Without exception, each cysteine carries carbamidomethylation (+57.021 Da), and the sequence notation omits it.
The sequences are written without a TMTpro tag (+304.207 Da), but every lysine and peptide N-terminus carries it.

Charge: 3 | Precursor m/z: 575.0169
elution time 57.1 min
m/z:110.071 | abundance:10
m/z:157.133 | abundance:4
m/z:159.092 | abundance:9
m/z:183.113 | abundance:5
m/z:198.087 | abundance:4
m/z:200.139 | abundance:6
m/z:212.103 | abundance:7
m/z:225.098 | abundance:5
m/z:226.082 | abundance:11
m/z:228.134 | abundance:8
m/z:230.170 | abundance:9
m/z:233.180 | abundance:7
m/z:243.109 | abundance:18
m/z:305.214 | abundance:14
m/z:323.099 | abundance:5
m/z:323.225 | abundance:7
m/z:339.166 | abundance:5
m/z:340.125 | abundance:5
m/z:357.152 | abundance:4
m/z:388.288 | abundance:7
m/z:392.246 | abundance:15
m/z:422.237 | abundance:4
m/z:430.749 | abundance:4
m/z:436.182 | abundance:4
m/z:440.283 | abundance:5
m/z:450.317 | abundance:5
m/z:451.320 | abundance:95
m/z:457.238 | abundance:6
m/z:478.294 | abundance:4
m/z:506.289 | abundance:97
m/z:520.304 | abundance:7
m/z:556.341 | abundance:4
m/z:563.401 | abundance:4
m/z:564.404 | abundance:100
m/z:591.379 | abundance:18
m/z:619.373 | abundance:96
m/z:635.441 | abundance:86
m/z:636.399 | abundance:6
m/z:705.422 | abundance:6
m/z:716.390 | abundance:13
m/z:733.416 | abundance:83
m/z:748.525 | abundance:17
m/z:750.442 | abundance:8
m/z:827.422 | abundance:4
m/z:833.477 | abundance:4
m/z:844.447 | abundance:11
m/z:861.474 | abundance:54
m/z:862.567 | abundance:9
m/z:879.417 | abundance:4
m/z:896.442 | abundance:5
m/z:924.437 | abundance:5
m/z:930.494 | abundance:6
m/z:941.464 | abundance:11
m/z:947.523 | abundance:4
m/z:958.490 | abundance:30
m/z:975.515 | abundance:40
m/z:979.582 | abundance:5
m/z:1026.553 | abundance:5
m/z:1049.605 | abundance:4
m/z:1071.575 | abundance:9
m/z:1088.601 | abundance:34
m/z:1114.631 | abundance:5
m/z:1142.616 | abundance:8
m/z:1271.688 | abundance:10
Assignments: y1 +K = 451.320, y2 +L = 564.404, y3 +A = 635.441, y4 +L = 748.525, y5 +N = 862.567, b1 +S = 392.246, b2 +N = 506.289, b3 +L = 619.373, b4 +N = 733.416, b5 +Q = 861.474, b6 +N = 975.515, b7 +L = 1088.601, b4-NH3 = 716.390, b5-NH3 = 844.447, b6-NH3 = 958.490, b7-NH3 = 1071.575, b8-NH3 = 1142.616, a2 = 478.294, a3 = 591.379, a4 = 705.422, a5 = 833.477, a6 = 947.523, int(NL-CO) = 200.139, int(NL) = 228.134, int(NQ) = 243.109, int(NQN) = 357.152, whole tag = 305.214
Interpretation: SNLNQNLALK
ID confidence: very high
Modified residues: only the fixed ones | Chemical formula: C63[13C]14H133N17[15N]4O22 | Theoretical neutral mass: 1722.0285 Da | Error: +0.2 ppm | Matched intensity: 80% | Backbone bonds with an ion: 9 of 9 | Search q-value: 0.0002 | Neutral mass: 1722.029 Da | Order not fixed by the main ion series: none

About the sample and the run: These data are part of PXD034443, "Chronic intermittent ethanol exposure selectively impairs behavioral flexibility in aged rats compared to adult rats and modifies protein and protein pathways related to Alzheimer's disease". The sample was prepared from Rattus norvegicus. Recorded for this sample: material: hippocampus; time: aged (70 weeks old at start); tmt mix: ethanol gavage and water gavage rats; fraction: 11. The peptides come from proteins digested with trypsin. Which instrument? Q Exactive HF.